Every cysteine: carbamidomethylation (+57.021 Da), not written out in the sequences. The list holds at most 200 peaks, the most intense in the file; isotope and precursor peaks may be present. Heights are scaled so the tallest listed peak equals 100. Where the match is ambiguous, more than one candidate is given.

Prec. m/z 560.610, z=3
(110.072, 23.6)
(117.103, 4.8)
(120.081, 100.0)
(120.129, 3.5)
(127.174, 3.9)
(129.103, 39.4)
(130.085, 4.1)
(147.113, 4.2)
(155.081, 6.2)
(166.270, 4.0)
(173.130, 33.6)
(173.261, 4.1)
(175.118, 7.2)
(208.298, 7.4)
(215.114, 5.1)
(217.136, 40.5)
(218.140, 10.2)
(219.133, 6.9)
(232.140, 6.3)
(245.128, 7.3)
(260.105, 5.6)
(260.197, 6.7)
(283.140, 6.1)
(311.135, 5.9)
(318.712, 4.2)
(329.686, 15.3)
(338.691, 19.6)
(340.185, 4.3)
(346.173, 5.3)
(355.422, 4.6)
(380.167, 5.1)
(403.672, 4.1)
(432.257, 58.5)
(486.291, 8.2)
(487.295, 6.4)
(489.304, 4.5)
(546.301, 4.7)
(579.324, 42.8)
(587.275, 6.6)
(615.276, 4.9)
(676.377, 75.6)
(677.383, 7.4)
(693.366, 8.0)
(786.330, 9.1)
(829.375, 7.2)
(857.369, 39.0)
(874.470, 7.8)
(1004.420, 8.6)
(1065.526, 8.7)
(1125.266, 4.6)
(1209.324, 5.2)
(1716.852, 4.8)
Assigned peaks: 175.118 is y1, 232.140 is y2, 432.257 is y4, 579.324 is y5, 676.377 is y6, 338.691 is y6(2+), 260.105 is b2, 615.276 is b5, 786.330 is b8, 857.369 is b9, 215.114 is y2-17, 329.686 is y6-18(2+), 587.275 is a5, 829.375 is a9, 245.128 is FP internal, 346.173 is PFT internal, 110.072 is Imm-H, 120.081 is Imm-F, 677.383 is y6+i
Candidates: {"VCFAHGGGAFPFTVGR": "secure, 99%"}
Molecular formula: C77H110N22O19S | Matched intensity: 61% | Protein: 2-amino-3-carboxymuconate-6-semialdehyde decarboxylase (ACMSD, Q8TDX5) | Position in protein: 220-235 | Measured neutral mass: 1678.808 Da | Residues whose order the peaks leave open: V1-C2, F3-H5, T13-V14

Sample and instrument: Sample from Homo sapiens. The sample: run type: fraction series; material: kidney cortex biopsy, pooled; fraction: gel slice 16. Protein digestion was performed with trypsin. MS used: Q Exactive HF.